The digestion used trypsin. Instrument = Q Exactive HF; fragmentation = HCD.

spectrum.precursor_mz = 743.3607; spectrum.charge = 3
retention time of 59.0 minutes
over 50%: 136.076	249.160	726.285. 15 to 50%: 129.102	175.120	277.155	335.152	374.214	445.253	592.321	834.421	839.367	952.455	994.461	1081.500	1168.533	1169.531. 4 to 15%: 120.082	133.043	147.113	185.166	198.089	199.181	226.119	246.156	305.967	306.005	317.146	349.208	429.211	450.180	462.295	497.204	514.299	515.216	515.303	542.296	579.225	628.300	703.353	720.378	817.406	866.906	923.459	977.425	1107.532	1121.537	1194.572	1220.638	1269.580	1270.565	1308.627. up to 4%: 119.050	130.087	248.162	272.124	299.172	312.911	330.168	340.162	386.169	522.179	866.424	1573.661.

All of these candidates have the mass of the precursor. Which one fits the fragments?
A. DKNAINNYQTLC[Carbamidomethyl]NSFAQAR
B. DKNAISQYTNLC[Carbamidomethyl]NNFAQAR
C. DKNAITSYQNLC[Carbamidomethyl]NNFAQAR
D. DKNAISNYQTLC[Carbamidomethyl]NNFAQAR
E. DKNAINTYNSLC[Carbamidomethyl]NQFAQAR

E fits best.

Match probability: 90%
Ions assigned: 120.082 (Imm-F), 133.043 (Imm-C(cam)), 136.076 (Imm-Y), 175.120 (y(1)), 226.119 (b(2)-H2O), 246.156 (y(2)), 299.172 (internal-NAI), 340.162 (b(3)-H2O), 374.214 (y(3)), 429.211 (b(4)), 445.253 (y(4)), 514.299 (a(5)), 542.296 (b(5)), 592.321 (y(5)), 703.353 (y(6)-NH3), 720.378 (y(6)), 817.406 (y(7)-NH3), 834.421 (y(7)), 977.425 (y(8)-NH3), 994.461 (y(8)), 1107.532 (y(9)), 1121.537 (b(10)), 1194.572 (y(10)), 1308.627 (y(11))